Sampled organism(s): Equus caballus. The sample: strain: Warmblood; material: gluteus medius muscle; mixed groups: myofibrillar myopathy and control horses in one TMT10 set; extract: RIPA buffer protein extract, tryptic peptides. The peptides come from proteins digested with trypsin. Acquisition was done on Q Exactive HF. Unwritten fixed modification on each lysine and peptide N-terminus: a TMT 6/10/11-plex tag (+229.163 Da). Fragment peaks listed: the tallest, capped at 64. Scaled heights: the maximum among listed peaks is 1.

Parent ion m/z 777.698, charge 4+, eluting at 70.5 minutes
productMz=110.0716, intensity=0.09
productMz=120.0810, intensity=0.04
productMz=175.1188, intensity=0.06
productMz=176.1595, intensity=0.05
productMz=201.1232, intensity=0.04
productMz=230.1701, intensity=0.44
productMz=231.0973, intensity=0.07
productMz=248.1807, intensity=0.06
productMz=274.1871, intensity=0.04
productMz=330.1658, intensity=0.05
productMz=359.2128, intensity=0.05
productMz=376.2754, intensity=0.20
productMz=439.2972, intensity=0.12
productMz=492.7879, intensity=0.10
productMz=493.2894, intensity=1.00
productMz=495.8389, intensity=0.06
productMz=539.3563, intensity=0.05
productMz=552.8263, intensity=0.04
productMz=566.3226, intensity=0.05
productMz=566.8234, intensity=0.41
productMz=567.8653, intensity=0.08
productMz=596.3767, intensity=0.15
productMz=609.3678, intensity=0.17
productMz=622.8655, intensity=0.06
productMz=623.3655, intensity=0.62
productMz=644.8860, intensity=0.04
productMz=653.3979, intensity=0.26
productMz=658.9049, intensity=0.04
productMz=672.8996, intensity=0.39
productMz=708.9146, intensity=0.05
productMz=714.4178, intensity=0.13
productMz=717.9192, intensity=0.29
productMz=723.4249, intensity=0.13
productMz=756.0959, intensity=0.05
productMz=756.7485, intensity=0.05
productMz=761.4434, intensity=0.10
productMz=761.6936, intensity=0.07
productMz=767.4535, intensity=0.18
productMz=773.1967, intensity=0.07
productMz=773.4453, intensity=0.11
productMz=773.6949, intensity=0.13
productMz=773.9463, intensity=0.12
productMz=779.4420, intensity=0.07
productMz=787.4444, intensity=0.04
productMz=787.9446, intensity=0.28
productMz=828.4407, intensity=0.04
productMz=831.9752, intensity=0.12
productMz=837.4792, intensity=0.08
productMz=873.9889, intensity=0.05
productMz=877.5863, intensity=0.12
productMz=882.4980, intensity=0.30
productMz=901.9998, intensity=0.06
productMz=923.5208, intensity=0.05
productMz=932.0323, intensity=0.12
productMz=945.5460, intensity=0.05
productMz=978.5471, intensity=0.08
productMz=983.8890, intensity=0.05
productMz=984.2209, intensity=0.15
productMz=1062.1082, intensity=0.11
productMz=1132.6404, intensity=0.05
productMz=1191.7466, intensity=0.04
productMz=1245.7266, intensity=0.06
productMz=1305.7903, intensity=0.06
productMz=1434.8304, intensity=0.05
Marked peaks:
y1 +K 376.2754
y4 +GSK 877.5863
y4++ 439.2972
y5++ +L 495.8389
y6++ +S 539.3563
y7++ +G 567.8653
y8 +G 1191.7466
y8++ 596.3767
y9 +N 1305.7903
y9++ 653.3979
y10 +E 1434.8304
y10++ 717.9192
y11++ +V 767.4535
y12++ +E 831.9752
y13++ +T 882.4980
y14++ +V 932.0323
y16++ +FL 1062.1082
b1 +E 359.2128
b5++ 493.2894
b6 +F 1132.6404
b6++ 566.8234
b7 +L 1245.7266
b7++ 623.3655
b8++ +V 672.8996
b9++ +T 723.4249
b10++ +E 787.9446
b11++ +V 837.4792
b12++ +E 901.9998
y9-NH3++ 644.8860
y10-H2O++ 708.9146
y13-NH3++ 873.9889
y14-NH3++ 923.5208
b9-H2O++ 714.4178
precursor-H2O++++ 773.1967
precursor-NH3++++ 773.4453
int VT 201.1232
int TE 231.0973
int VTE 330.1658
immonium F 120.0810
intact tag 230.1701
precursor-NH3++++ iso1 773.6949
precursor-NH3++++ iso2 773.9463
First choice: EKGPDFLVTEVENGGSLGSKK
Reliability: 0.99
Next best: n/a
Elemental formula: C127[13C]16H235N29[15N]4O42
Calculated mass: 3106.7686 Da
Matched intensity: 82%
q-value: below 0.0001
Protein match: Pyruvate kinase (PKM, A0A3Q2I196)
Residues: 253-273
Species: Equus caballus
Order not shown by the fragments: K2-D5, G18-K20